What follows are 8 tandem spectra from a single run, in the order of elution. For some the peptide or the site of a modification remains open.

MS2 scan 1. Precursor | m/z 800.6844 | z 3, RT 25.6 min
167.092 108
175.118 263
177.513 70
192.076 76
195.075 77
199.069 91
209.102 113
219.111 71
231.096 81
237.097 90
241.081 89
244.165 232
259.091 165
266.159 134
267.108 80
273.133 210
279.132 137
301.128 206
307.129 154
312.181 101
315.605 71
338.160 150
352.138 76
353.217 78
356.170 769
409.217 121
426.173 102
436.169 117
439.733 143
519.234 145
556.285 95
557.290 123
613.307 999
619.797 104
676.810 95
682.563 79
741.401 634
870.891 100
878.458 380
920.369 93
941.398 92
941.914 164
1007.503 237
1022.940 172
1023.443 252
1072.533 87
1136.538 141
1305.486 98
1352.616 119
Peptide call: FAHYE[Methyl]EEQDTEEHKGFFSR
Confidence: 0.30
Next best: FAHYEE[Methyl]EQDTEEHKGFFSR, probability 0.30; FAHYEEE[Methyl]QDTEEHKGFFSR, probability 0.30
From protein: PAS/PAC sensor protein (Fjoh_2525, A5FGW8)
Labelled peaks for the first candidate: 613.307 is y5 | 356.170 is b3 | 741.401 is y6 | 878.458 is y7 | 175.118 is y1 | 1023.443 is y16^2 isotope | 1007.503 is y8 | 273.133 is internal-HY-CO | 301.128 is internal-HY | 1022.940 is y16^2 | 259.091 is internal-EE | 307.129 is internal-YE[Methyl] | 338.160 is b3-H2O | 519.234 is b4 | 439.733 is y7^2 | 1136.538 is y9 | 279.132 is internal-YE[Methyl]-CO | 266.159 is internal-HK | 409.217 is y3 | 1352.616 is y11 | 436.169 is internal-YE[Methyl]E | 209.102 is internal-AH | 556.285 is y4 | 676.810 is y11^2 | 920.369 is b7 | 241.081 is internal-EE-H2O | 231.096 is internal-TE | 267.108 is internal-EH | 219.111 is b2

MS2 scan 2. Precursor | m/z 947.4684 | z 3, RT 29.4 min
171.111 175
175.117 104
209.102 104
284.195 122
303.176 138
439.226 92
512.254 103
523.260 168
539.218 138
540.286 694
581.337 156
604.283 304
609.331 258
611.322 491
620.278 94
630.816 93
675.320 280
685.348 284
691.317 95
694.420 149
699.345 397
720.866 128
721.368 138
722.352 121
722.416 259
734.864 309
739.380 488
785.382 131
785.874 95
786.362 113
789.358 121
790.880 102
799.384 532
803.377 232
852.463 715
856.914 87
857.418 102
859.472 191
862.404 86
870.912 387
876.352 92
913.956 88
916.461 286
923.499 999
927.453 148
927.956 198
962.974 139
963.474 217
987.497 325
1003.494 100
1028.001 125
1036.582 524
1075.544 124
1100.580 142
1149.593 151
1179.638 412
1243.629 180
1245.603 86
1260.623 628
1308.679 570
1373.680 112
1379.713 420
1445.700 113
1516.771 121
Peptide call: GILSTHLHSEGQHAEE[Methyl]LALQAPGM[Oxidation]GAR
Confidence: 0.55
Next best: GILSTHLHSEGQHAEE[Methyl]LALQAP[Oxidation]GMGAR, probability 0.30
From protein: Beta-ketoacyl-[acyl-carrier-protein] synthase III (fabH, A5FNC5)
Labelled peaks for the first candidate: 923.499 is y10-CH4SO | 852.463 is y9-CH4SO | 540.286 is y6-CH4SO | 1260.623 is b12 | 1308.679 is y13-CH4SO | 799.384 is b15^2 | 1036.582 is y11-CH4SO | 611.322 is y7-CH4SO | 739.380 is y8-CH4SO | 1379.713 is y14-CH4SO | 1179.638 is y12-CH4SO | 699.345 is b13^2 | 870.912 is b16^2 | 987.497 is y10 | 734.864 is b14^2 | 604.283 is y6 | 916.461 is y9 | 675.320 is y7 | 722.416 is b7 | 609.331 is b6 | 803.377 is y8 | 963.474 is b18^2 isotope | 927.956 is b17^2 isotope | 859.472 is b8 | 1243.629 is y12 | 171.111 is b2 | 581.337 is a6 | 694.420 is a7 | 927.453 is b17^2 | 1100.580 is y11 | 962.974 is b18^2 | 303.176 is y3 | 1075.544 is b10 | 284.195 is b3 | 1516.771 is y15-CH4SO | 209.102 is internal-HA | 175.117 is y1 | 630.816 is b12^2 | 439.226 is internal-LSTH | 862.404 is b16-NH3^2

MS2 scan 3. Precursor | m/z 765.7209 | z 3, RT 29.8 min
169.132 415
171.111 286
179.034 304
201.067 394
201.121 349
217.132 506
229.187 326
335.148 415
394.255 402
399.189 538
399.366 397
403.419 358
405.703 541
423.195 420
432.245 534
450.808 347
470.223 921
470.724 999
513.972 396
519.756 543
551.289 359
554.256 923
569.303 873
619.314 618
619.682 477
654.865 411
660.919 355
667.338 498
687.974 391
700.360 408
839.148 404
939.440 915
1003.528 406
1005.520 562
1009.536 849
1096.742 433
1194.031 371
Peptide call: AAHHHIE[Methyl]EVFTPFPVHGLDK
Confidence: 0.35
Next best: AAHHHIEE[Methyl]VFTPFPVHGLDK, probability 0.05; another sequence or form, probability 0.60
Labelled peaks for the first candidate: 470.724 is b8^2 isotope | 554.256 is b5 | 470.223 is b8^2 | 939.440 is b8 | 569.303 is y5 | 1009.536 is y9 | 619.314 is internal-PVHGLD | 519.756 is b9^2 | 405.703 is b7^2 | 399.189 is b4-H2O | 432.245 is y4 | 667.338 is b6 | 423.195 is internal-HGLD | 551.289 is y5-H2O | 171.111 is internal-GL

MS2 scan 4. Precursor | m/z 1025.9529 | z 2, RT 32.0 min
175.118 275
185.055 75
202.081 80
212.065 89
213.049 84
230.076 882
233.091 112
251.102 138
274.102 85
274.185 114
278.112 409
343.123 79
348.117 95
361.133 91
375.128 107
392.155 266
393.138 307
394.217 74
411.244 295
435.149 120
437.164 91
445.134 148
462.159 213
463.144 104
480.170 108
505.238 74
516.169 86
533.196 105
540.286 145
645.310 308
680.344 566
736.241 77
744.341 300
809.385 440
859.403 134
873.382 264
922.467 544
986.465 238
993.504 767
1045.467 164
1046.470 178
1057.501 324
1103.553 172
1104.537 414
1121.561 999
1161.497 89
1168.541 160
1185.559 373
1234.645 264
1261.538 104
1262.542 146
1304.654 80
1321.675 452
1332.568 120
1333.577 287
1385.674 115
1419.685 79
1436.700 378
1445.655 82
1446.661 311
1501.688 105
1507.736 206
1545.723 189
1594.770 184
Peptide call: NN[Deamidated]YSADSIQALEGM[Oxidation]EHVR
Confidence: 0.80
Next best: N[Deamidated]NYSADSIQALEGM[Oxidation]EHVR, probability 0.15
From protein: DNA gyrase subunit B (gyrB, A5FHP2)
Labelled peaks for the first candidate: 1121.561 is y10-CH4SO | 230.076 is b2 | 993.504 is y9-CH4SO | 680.344 is y6-CH4SO | 922.467 is y8-CH4SO | 1321.675 is y12-CH4SO | 809.385 is y7-CH4SO | 1436.700 is y13-CH4SO | 1185.559 is y10 | 1057.501 is y9 | 393.138 is b3 | 744.341 is y6 | 411.244 is y3 | 175.118 is y1 | 1234.645 is y11-CH4SO | 873.382 is y7 | 986.465 is y8 | 462.159 is b4-H2O | 1507.736 is y14-CH4SO | 1594.770 is y15-CH4SO | 1168.541 is y10-NH3 | 540.286 is y4 | 1385.674 is y12 | 274.185 is y2 | 480.170 is b4 | 375.128 is b3-H2O | 533.196 is b5-H2O | 463.144 is b4-NH3 | 361.133 is internal-SADS | 437.164 is internal-N[Deamidated]YSA | 212.065 is b2-H2O | 1161.497 is b11-NH3 | 274.102 is internal-SAD | 213.049 is b2-NH3 | 202.081 is a2 | 736.241 is b7-NH3 | 394.217 is y3-NH3

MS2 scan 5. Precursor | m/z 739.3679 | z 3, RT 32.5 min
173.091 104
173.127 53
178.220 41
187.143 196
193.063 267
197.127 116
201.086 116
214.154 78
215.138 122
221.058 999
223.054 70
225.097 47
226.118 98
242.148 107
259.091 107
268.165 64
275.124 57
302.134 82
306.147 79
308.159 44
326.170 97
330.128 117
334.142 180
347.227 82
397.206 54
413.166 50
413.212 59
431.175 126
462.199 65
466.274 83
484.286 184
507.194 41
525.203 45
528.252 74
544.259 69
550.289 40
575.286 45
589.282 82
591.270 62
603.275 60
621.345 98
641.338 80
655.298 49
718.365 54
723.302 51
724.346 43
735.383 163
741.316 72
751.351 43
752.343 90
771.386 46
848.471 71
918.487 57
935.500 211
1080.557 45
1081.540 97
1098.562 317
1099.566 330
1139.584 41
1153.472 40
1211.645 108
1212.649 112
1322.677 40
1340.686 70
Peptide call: M[Dioxidation]GLQLTAEEIYSINHHSLK
Confidence: 0.90
Next best: none
Mass error: -5.6 ppm
Intensity explained: 75%
From protein: Dipeptidyl-peptidase (Fjoh_0416, A5FMW8)
Labelled peaks: 221.058 is b2 | 1099.566 is y9 isotope | 1098.562 is y9 | 193.063 is a2 | 935.500 is y8 | 187.143 is internal-LT-CO | 484.286 is y4 | 334.142 is b3 | 735.383 is y6 | 431.175 is internal-TAEE | 215.138 is internal-LT | 330.128 is internal-AEE | 197.127 is internal-LT-H2O | 201.086 is internal-AE | 1212.649 is y10 isotope | 1211.645 is y10 | 259.091 is internal-EE | 242.148 is internal-LQ | 173.091 is internal-TA | 621.345 is y5 | 1081.540 is y9-NH3 | 466.274 is y4-H2O | 347.227 is y3 | 302.134 is internal-TAE | 306.147 is a3 | 214.154 is internal-LQ-CO | 848.471 is y7 | 1340.686 is y11 | 462.199 is b4 | 275.124 is internal-HH | 718.365 is y6-NH3 | 225.097 is internal-HS | 575.286 is b5 | 1080.557 is y9-H2O | 1322.677 is y11-H2O

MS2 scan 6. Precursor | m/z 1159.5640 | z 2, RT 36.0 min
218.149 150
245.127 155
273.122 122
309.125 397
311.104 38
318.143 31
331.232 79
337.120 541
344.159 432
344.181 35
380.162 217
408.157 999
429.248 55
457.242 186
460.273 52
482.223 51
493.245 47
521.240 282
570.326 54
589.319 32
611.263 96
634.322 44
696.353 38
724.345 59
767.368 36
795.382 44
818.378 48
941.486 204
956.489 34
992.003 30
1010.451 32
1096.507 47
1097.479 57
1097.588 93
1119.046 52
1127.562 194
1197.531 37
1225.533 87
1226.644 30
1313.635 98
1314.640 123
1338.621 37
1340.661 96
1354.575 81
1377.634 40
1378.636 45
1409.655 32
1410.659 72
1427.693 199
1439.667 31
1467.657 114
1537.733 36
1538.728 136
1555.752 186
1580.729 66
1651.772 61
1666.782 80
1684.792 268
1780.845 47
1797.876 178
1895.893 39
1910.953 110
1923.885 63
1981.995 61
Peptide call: [Delta:H(2)C(2)]-M[Oxidation]YALLEQSNERPPSAEEIAK
Confidence: 0.85
Next best: another sequence or form, probability 0.15
Mass error: -5.4 ppm
Intensity explained: 82%
From protein: RNA polymerase, sigma 70 subunit, RpoD family (Fjoh_1433, A5FK06)
Labelled peaks: 408.157 is b3 | 337.120 is b2 | 344.159 is b3-CH4SO | 309.125 is a2 | 521.240 is b4 | 1684.792 is y15 | 380.162 is a3 | 941.486 is y9 | 1427.693 is y13 | 1127.562 is p-CH4SO^2 | 1555.752 is y14 | 457.242 is b4-CH4SO | 1797.876 is y16 | 218.149 is y2 | 1538.728 is y14-NH3 | 1314.640 is b11-CH4SO isotope | 273.122 is b2-CH4SO | 1910.953 is y17 | 1313.635 is b11-CH4SO | 611.263 is internal-PPSAEE | 1340.661 is y12 | 1097.588 is y10 | 1666.782 is y15-H2O | 331.232 is y3 | 1410.659 is y13-NH3 | 1923.885 is b17-CH4SO | 1981.995 is y18 | 570.326 is b5-CH4SO | 460.273 is y4 | 482.223 is internal-PPSAE | 1780.845 is y16-NH3 | 493.245 is a4 | 1378.636 is b11 isotope | 634.322 is b5 | 1377.634 is b11 | 1537.733 is y14-H2O | 589.319 is y5 | 1226.644 is y11

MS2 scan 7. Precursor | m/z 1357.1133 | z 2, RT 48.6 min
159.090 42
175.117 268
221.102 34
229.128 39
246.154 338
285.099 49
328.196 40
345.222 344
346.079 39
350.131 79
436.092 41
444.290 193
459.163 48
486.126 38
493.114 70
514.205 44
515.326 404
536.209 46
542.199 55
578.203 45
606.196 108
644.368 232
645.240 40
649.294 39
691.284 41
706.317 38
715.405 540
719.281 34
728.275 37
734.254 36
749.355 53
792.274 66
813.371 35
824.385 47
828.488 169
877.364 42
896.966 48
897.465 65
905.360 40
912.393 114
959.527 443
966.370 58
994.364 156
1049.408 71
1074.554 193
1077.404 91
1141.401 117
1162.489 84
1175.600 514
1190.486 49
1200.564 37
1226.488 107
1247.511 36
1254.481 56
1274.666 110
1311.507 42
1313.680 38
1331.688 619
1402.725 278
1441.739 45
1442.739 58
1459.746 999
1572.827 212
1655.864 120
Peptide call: YGEWLGC[Trioxidation]HM[Oxidation]IGAGVTDMIAEAVVAR
Confidence: 0.85
Next best: another sequence or form, probability 0.15
Mass error: -8.3 ppm
Intensity explained: 86%
From protein: Dihydrolipoyl dehydrogenase (Fjoh_4676, A5FAU2)
Labelled peaks: 1459.746 is y15 | 1331.688 is y13 | 715.405 is y7 | 1175.600 is y11 | 959.527 is y9 | 515.326 is y5 | 345.222 is y3 | 246.154 is y2 | 1402.725 is y14 | 175.117 is y1 | 644.368 is y6 | 1572.827 is y16 | 444.290 is y4 | 1074.554 is y10 | 828.488 is y8 | 994.364 is b8 | 1655.864 is y17-CH4SO | 1141.401 is b9 | 1274.666 is y12 | 1226.488 is a10 | 1077.404 is b9-CH4SO | 350.131 is b3 | 493.114 is internal-GC[Trioxidation]HM[Oxidation] | 1442.739 is y15-H2O isotope | 966.370 is a8 | 1254.481 is b10 | 1190.486 is b10-CH4SO | 285.099 is internal-HM[Oxidation] | 459.163 is internal-LGC[Trioxidation]H | 536.209 is b4 | 1441.739 is y15-H2O | 159.090 is Imm-W | 1311.507 is b11 | 436.092 is internal-C[Trioxidation]HM[Oxidation] | 328.196 is y3-NH3 | 229.128 is y2-NH3 | 346.079 is internal-GC[Trioxidation]H | 649.294 is b5 | 1313.680 is y13-H2O | 706.317 is b6 | 1247.511 is b11-CH4SO

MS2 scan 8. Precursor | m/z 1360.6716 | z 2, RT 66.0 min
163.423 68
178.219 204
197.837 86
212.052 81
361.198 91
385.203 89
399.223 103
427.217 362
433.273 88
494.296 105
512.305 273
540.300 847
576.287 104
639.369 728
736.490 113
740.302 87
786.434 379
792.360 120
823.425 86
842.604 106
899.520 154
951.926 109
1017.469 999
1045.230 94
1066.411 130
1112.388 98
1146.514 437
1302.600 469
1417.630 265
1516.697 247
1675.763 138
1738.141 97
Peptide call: [Acetyl]-VLDGLVFLFSAVDGVEPQSETNWR
Confidence: 0.90
Next best: none
Mass error: -7.6 ppm
Intensity explained: 76%
From protein: Elongation factor G (fusA, A5FMY3)
Labelled peaks: 1017.469 is y8 | 540.300 is b5 | 639.369 is b6 | 1302.600 is y11 | 1146.514 is y9 | 786.434 is b7 | 427.217 is b4 | 512.305 is a5 | 1417.630 is y12 | 1516.697 is y13 | 899.520 is b8 | 792.360 is y6 | 576.287 is y4 | 399.223 is a4 | 361.198 is y2

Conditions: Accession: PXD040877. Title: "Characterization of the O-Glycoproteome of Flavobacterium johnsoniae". Taxonomy: Flavobacterium johnsoniae UW101. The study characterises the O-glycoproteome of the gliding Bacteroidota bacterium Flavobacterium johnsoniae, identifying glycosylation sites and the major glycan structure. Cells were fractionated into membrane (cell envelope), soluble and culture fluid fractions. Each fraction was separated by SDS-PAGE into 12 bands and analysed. Experimental condition: strain: UW101; material: soluble fraction; extract: SDS-PAGE gel bands, trypsin digest. Proteins were proteolysed with trypsin. Source instrument: Orbitrap Fusion Lumos.